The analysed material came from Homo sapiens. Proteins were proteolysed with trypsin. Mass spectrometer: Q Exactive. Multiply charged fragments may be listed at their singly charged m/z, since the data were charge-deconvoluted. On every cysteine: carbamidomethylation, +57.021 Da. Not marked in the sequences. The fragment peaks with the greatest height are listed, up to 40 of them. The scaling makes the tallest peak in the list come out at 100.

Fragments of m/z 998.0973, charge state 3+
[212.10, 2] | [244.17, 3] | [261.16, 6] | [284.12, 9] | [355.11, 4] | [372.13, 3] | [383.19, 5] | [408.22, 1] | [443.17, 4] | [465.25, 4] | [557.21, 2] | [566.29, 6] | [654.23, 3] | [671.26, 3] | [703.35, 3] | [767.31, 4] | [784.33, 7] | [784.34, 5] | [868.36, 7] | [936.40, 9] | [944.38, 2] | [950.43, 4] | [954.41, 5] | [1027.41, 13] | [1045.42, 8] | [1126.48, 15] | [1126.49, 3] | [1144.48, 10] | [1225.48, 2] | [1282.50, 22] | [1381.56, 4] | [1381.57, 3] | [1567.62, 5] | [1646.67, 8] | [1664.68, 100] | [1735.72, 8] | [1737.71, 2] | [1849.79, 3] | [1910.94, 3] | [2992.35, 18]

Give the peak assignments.
261.16 is y3 +GGK | 408.22 is y4 +F | 465.25 is y5 +G | 566.29 is y6 +T | 703.35 is y7 +H | 950.43 is y9 +CS | 1225.48 is y11 +CD | 1282.50 is y12 +G | 1381.56 is y13 +V | 1567.62 is y15 +GE | 1664.68 is y16 +P | 1735.72 is y17 +A | 868.36 is y17^2 | 212.10 is b2 +NP | 372.13 is b3 +C | 443.17 is b4 +A | 557.21 is b5 +N | 671.26 is b7 +GG | 784.34 is b8 +L | 944.38 is b9 +C | 1045.42 is b10 +T | 1144.48 is b11 +V | 1646.67 is y16-18 | 355.11 is b3-17 | 654.23 is b7-17 | 767.31 is b8-17 | 1027.41 is b10-18 | 1126.48 is b11-18 | 284.12 is PGE internal | 383.19 is PGEV internal

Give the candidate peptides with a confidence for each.
NPCANGGLCTVLAPGEVGCDCSHTGFGGK [0.98]

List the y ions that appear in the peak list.
y3, y4, y5, y6, y7, y9, y11, y12, y13, y15, y16 and y17.

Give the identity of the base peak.
m/z 1664.68 represents y16, namely the last 16 residues (PGEVGCDCSHTGFGGK), charge 1+.